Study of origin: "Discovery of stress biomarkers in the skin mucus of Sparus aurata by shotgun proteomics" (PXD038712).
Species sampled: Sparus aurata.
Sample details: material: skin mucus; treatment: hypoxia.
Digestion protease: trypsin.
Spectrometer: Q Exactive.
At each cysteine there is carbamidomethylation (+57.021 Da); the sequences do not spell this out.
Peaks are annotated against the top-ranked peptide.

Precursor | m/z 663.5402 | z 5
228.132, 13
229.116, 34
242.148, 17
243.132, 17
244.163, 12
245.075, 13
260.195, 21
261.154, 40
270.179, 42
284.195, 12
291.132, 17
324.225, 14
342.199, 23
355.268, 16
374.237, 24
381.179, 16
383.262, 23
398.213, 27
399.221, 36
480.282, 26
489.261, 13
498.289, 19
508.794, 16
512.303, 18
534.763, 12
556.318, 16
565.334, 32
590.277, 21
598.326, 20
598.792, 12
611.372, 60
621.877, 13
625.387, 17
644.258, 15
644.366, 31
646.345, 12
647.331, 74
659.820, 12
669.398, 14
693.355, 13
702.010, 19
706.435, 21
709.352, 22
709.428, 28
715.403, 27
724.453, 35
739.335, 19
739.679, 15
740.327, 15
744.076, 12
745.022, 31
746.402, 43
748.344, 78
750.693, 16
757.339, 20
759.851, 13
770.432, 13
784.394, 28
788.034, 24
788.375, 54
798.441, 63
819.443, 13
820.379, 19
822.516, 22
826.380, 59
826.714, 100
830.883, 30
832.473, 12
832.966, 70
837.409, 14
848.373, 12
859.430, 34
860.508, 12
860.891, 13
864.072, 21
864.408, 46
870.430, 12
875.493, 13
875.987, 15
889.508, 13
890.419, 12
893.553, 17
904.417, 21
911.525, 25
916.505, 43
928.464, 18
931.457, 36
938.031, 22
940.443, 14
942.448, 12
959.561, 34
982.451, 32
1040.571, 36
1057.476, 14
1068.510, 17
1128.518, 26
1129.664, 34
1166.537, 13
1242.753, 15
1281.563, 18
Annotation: y2 = 261.154, b3 = 270.179, int. GIL = 284.195, int. ILD = 342.199, a4 = 355.268, y3-NH3 = 381.179, b4 = 383.262, y3 = 398.213, int. GILD = 399.221, y9++ = 534.763, y10-NH3++ = 590.277, y5 = 598.326, y10++ = 598.792, b6 = 611.372, y18+++ = 702.010, b7-H2O = 706.435, b7 = 724.453, y13-H2O++ = 739.335, y19+++ = 745.022, y13++ = 748.344, y7 = 784.394, y20+++ = 788.034, y20+++ iso1 = 788.375, y21+++ = 826.380, y21+++ iso1 = 826.714, y15++ = 860.891, y22+++ = 864.072, y22+++ iso1 = 864.408, y8 = 931.457, y9 = 1068.510
Candidates, best first:
1. LVGILDILDEENRLPQPSDQHFADTVHNK, probability 99%
Calculated monoisotopic mass: 3312.6739 Da; Precursor mass error: -2.8 ppm; Matched intensity: 39%; Bonds covered: 17 of 28; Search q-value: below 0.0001; Neutral mass: 3312.665 Da; Stretches of unproven order: L1-G3, L5-D6, N12-L14, P15-Q16, P17-D19, A23-D24, T25-V26, N28-K29